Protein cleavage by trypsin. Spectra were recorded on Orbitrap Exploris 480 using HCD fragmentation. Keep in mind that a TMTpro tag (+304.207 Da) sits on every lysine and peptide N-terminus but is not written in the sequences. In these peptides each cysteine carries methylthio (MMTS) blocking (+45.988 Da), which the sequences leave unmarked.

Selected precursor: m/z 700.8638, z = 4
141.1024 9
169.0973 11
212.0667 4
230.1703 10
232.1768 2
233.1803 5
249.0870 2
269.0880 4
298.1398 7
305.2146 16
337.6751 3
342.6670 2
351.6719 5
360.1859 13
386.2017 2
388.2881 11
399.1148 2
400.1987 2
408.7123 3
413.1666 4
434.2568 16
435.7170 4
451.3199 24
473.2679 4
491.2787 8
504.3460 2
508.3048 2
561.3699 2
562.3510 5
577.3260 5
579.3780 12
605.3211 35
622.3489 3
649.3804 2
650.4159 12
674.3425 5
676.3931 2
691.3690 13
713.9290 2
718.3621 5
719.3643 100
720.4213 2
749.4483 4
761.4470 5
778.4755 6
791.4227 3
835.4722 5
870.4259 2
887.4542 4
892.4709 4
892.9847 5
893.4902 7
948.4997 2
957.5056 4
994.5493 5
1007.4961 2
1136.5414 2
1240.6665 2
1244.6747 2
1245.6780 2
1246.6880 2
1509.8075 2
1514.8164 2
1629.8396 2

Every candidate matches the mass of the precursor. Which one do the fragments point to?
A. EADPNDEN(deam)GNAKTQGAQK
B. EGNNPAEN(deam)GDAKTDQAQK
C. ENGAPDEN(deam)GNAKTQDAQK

EGNNPAEN(deam)GDAKTDQAQK, candidate B. b and y ions matched: 4 for A, 15 for B and 9 for C.

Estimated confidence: secure, 98%
Interpreted peaks: 451.3199 is y1+, 579.3780 is y2+, 650.4159 is y3+, 778.4755 is y4+, 994.5493 is y6+, 713.9290 is y7++, 749.4483 is y8++, 835.4722 is y10++, 892.9847 is y11++, 957.5056 is y12++, 434.2568 is b1+, 491.2787 is b2+, 605.3211 is b3+, 719.3643 is b4+, 887.4542 is b6+, 561.3699 is y2-H2O+, 562.3510 is y2-NH3+, 761.4470 is y4-NH3+, 948.4997 is y12-H2O++, 473.2679 is b2-H2O+, 870.4259 is b6-NH3+, 577.3260 is a3+, 691.3690 is a4+, 141.1024 is int(PA-CO), 169.0973 is int(PA), 298.1398 is int(PAE), 413.1666 is int(PAEN(deam)), 504.3460 is int(AK), 649.3804 is int(KTD), 676.3931 is int(GDAK), 720.4213 is int(DAKT), 305.2146 is whole tag, 893.4902 is y11++ isotope